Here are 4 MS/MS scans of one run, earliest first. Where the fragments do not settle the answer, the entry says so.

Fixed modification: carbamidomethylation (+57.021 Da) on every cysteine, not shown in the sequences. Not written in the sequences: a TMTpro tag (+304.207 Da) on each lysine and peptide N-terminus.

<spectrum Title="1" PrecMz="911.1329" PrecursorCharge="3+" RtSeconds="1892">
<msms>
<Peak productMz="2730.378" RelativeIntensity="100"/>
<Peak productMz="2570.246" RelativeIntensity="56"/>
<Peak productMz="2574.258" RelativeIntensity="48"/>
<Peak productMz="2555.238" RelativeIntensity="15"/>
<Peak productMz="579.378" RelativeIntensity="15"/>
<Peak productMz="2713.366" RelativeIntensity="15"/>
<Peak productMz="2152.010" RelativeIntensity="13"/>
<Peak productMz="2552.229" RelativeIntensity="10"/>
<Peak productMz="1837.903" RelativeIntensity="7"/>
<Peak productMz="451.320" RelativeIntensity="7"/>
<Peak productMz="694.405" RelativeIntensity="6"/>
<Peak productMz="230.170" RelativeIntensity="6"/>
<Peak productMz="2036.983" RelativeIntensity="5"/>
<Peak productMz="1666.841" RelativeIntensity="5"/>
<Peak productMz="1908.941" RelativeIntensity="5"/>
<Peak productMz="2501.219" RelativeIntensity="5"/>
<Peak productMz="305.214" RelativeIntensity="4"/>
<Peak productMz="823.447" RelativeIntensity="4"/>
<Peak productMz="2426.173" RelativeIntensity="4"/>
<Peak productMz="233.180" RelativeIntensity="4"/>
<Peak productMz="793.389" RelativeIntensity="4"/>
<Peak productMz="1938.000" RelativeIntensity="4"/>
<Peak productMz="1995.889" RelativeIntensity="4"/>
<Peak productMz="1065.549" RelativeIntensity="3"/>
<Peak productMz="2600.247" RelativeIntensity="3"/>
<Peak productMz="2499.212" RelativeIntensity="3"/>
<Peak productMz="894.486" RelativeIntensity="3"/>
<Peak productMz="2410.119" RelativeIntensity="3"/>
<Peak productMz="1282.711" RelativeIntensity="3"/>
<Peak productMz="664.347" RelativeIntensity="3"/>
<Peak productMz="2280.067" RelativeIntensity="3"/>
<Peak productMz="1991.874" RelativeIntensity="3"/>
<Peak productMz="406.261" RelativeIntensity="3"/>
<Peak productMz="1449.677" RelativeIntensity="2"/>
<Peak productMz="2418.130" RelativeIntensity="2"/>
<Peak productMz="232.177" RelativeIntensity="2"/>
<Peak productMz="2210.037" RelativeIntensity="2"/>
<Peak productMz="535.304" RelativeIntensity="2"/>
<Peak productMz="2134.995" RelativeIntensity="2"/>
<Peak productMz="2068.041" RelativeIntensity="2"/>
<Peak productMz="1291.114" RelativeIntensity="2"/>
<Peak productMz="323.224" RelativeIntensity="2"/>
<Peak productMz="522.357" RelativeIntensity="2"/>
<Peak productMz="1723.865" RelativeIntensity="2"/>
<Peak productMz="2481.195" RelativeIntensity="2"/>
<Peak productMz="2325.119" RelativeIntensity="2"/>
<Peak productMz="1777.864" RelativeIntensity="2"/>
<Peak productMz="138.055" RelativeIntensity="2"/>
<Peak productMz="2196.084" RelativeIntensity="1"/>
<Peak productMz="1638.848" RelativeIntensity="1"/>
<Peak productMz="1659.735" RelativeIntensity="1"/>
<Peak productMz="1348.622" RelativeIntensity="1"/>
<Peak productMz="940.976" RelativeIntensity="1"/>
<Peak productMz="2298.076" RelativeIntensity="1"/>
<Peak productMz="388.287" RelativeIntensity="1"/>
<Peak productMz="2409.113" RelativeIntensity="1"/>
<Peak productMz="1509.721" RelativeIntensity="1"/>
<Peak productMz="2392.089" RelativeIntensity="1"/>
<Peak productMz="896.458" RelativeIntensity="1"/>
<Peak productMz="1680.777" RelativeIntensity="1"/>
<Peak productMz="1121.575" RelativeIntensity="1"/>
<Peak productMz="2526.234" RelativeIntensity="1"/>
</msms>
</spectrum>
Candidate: TEEEGKTD[-18.0106]GEGNAEDGAK (confidence 45%); TEEEGKTDGE[-18.0106]GNAEDGAK (confidence 30%); TEEEGKT[-18.0106]DGEGNAEDGAK (confidence 10%)
The peaks do not settle the modification site.
Annotated peaks, assuming the first:
  579.38 y3
  1837.90 b12
  451.32 y1
  694.41 y4
  1666.84 b10
  1908.94 b13
  305.21 whole tag
  823.45 y5
  793.39 b4
  1065.55 y8
  894.49 y6
  1282.71 b6
  664.35 b3
  406.26 b1
  1449.68 y12
  2210.04 b16
  535.30 b2
  2135.00 b15-H2O
  2068.04 y15
  522.36 y2
  1723.87 b11
  1638.85 a10
  1348.62 y11

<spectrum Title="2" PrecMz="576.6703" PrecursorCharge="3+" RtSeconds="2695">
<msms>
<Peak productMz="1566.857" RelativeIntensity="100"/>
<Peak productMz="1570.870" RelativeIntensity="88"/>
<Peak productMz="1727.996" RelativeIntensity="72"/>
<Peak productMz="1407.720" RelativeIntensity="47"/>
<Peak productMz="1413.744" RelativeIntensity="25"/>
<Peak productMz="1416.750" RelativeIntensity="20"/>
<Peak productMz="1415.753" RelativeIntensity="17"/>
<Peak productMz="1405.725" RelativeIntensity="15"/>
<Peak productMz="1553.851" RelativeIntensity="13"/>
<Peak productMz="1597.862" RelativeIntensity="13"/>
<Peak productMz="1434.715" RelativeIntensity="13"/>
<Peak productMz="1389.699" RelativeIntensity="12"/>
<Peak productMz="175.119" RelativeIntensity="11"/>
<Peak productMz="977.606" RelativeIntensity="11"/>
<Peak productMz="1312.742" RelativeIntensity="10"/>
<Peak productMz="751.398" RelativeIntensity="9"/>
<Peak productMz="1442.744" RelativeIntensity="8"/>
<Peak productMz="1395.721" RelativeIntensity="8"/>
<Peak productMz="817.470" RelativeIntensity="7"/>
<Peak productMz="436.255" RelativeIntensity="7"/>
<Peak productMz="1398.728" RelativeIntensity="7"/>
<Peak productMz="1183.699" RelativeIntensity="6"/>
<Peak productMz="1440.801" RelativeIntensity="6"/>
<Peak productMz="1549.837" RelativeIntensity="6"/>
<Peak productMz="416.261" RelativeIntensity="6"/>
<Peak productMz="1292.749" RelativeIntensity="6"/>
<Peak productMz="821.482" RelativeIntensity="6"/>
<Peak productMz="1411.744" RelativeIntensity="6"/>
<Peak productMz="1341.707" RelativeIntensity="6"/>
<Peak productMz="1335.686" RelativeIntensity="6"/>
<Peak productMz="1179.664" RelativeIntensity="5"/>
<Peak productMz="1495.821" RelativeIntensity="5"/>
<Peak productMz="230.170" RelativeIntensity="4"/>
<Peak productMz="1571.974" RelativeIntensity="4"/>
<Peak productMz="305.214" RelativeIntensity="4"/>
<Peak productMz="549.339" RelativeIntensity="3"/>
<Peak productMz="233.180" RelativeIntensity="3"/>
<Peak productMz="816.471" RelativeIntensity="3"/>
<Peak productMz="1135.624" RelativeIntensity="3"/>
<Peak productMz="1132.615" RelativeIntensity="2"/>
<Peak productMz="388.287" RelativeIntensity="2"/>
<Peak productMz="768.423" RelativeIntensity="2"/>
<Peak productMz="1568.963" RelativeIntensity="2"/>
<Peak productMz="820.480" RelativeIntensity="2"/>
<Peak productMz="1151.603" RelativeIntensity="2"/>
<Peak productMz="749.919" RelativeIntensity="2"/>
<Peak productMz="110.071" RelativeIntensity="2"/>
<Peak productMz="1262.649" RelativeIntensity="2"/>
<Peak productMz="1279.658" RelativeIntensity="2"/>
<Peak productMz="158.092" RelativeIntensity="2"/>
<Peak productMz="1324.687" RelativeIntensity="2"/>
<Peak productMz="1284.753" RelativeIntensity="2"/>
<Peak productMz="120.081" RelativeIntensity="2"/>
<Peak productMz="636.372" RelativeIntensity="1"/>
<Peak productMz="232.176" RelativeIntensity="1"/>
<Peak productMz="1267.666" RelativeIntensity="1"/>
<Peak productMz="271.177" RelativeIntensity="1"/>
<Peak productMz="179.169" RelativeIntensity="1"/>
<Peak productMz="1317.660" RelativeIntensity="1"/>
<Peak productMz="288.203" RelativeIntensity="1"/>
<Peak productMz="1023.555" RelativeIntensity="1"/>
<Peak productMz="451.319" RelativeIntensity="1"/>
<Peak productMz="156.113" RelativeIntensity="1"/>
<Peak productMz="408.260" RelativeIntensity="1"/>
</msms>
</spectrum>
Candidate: MLSDKEQLR (confidence 90%)
Mods: only the fixed ones; Residues whose order the peaks leave open: none
Annotated peaks:
  1728.00 prec
  175.12 y1
  977.61 y5
  1312.74 b6
  751.40 b4
  436.26 b1
  1183.70 b5
  1440.80 b7
  416.26 y3
  1292.75 y8
  1179.66 y7
  305.21 whole tag
  549.34 b2
  158.09 y1-NH3
  1284.75 a6
  636.37 b3
  271.18 y2-NH3
  288.20 y2
  408.26 a1

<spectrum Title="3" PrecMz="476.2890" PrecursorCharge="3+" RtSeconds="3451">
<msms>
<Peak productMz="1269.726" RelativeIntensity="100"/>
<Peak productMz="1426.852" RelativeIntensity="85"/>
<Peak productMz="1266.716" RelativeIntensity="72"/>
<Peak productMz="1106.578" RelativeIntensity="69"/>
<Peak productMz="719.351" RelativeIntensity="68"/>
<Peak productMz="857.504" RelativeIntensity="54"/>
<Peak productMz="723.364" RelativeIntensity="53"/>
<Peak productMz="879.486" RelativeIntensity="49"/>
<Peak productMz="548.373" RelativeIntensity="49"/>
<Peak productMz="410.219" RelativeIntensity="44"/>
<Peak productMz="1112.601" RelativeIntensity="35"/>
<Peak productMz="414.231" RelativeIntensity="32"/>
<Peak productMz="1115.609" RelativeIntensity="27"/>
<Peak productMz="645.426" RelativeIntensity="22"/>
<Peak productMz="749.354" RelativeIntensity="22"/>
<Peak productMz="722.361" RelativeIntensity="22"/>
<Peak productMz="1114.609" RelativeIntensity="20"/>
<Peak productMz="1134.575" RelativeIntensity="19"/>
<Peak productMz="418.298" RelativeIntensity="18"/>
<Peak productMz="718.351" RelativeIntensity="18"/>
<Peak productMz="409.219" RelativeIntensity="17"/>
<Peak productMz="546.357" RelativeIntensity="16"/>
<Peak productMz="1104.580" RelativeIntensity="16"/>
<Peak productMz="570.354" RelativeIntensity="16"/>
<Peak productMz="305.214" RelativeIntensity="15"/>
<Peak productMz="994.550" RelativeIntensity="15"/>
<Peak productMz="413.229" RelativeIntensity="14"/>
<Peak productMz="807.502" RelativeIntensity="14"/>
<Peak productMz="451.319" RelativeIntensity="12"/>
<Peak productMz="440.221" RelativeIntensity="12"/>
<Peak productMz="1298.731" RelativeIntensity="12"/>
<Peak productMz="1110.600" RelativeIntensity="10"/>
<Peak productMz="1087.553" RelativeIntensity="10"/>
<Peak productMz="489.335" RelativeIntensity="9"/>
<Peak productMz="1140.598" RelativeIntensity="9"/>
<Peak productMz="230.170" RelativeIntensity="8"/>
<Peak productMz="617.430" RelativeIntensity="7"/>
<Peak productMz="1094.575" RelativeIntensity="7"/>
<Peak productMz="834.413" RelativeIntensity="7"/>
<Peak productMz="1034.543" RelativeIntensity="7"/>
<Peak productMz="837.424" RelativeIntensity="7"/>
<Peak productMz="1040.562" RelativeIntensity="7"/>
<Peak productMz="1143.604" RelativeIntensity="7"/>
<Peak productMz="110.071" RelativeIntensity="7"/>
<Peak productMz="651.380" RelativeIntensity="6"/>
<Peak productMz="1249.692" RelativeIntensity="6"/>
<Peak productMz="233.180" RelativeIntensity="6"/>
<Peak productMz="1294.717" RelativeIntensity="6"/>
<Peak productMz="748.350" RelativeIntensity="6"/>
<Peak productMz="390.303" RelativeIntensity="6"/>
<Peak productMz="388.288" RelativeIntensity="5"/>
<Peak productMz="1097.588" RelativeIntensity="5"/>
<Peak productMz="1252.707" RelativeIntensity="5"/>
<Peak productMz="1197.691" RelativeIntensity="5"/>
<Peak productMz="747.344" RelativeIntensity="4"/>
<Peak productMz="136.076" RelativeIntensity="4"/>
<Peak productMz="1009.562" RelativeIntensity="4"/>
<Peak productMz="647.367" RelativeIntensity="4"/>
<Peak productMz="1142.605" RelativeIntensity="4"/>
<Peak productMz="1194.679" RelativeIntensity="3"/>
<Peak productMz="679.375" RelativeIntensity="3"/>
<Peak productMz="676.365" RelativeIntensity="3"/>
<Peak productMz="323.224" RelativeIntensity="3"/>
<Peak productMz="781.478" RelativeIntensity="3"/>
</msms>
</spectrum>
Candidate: LAGVPDPK + a sodium ion in place of a proton (+21.982 Da) (site open) (confidence 90%)
Annotated peaks:
  1426.85 prec
  879.49 b6
  548.37 y2
  645.43 b4
  418.30 b1
  546.36 b3
  305.21 whole tag
  451.32 y1
  489.34 b2
  617.43 a4
  390.30 a1
  1009.56 y7

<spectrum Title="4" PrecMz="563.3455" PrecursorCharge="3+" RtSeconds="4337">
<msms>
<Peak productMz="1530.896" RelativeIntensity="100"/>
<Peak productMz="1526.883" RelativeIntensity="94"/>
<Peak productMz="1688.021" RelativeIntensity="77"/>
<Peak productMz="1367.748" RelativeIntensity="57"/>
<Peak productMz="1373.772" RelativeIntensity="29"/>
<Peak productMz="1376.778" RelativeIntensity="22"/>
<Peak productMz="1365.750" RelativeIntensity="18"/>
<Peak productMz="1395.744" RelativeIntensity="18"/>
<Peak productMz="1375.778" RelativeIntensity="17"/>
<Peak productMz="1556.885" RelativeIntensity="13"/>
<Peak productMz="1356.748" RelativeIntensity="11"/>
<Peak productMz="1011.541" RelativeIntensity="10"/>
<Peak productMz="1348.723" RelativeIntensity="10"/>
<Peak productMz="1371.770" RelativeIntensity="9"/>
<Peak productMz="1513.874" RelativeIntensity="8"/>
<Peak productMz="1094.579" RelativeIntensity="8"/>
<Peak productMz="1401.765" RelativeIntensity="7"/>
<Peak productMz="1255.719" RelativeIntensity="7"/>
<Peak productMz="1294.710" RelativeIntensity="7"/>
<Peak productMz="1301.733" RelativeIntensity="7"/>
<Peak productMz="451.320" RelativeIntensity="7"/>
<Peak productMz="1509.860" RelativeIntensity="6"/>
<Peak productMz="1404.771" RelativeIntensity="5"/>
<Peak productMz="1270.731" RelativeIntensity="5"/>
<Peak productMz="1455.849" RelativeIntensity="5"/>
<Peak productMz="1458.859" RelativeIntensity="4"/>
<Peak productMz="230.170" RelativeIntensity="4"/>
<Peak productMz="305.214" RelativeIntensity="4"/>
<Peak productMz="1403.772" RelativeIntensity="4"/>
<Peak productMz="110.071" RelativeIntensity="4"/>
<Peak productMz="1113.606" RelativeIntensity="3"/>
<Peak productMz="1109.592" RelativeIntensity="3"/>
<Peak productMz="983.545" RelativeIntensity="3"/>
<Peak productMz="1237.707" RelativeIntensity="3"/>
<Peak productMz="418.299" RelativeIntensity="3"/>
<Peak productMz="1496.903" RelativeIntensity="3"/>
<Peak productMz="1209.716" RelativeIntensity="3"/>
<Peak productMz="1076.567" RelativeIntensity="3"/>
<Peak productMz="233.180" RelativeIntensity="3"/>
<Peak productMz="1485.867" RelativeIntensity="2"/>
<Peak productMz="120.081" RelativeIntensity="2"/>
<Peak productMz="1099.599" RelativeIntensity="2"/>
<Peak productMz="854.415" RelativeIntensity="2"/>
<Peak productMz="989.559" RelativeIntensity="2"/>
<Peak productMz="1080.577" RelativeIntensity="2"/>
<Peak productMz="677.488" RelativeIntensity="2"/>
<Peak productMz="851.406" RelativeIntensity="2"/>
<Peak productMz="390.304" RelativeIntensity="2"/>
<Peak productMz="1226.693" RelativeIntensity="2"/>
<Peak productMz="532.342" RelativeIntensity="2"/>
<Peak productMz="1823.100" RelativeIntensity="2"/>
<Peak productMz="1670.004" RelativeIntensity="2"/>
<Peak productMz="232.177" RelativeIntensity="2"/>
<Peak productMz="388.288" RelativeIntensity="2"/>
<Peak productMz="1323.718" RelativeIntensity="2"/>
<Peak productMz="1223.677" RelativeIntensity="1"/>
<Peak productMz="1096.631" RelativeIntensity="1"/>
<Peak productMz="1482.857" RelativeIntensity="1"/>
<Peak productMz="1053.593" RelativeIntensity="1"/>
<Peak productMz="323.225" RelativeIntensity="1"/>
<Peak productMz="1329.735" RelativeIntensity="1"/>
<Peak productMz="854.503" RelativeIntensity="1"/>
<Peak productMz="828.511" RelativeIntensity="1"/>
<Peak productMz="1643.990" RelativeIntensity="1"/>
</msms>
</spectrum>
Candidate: INQTVEILK with a sodium ion in place of a proton (+21.982 Da) (unlocalised) (confidence 40%)
Annotated peaks:
  1688.02 prec
  1011.54 b6
  451.32 y1
  1270.73 y8
  305.21 whole tag
  983.55 a6
  1237.71 b8
  418.30 b1
  1209.72 a8
  677.49 y3
  390.30 a1
  532.34 b2
  828.51 y4

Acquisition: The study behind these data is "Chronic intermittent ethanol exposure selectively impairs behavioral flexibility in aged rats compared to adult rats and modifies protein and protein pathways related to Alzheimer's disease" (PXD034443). Sample: Rattus norvegicus. Digested with trypsin. The peptides were measured on Q Exactive HF.